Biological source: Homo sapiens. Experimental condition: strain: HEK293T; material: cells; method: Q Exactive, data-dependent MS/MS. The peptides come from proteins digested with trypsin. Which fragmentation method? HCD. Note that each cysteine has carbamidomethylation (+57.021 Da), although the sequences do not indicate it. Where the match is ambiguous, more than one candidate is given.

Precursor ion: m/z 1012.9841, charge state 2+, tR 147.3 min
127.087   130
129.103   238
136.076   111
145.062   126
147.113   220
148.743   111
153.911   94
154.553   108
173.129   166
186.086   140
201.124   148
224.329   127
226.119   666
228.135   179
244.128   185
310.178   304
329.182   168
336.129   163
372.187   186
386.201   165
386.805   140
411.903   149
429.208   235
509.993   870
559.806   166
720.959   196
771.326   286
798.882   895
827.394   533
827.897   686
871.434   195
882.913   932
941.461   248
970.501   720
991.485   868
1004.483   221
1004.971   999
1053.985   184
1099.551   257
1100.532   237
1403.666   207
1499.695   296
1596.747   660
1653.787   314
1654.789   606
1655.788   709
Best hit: (carb)-TVQGPPTSDDIFEREYK, probability 0.99
Molecular formula: C88H133N23O32
Precursor error: +2.4 ppm
From protein: Ornithine aminotransferase, mitochondrial (OAT, P04181)
Organism: Homo sapiens
Stretches of unproven order: P6-D9, D10-I11, F12-E15
Marked peaks:
y1: 147.11
y2: 310.18
y6: 871.43
y8: 1099.55
y12: 1499.70
y13: 1596.75
y13^2+: 798.88
y14: 1653.79
y14^2+: 827.39
b1: 145.06
b2: 244.13
b3: 372.19
b4: 429.21
y1-18: 129.10
y15-17^2+: 882.91
b2-18: 226.12
p-17^2+: 1004.48
QG internal: 186.09
VQ internal: 228.14
imm(Y): 136.08
y14^2+ 13C: 827.90
y14 13C: 1654.79
y14 13C2: 1655.79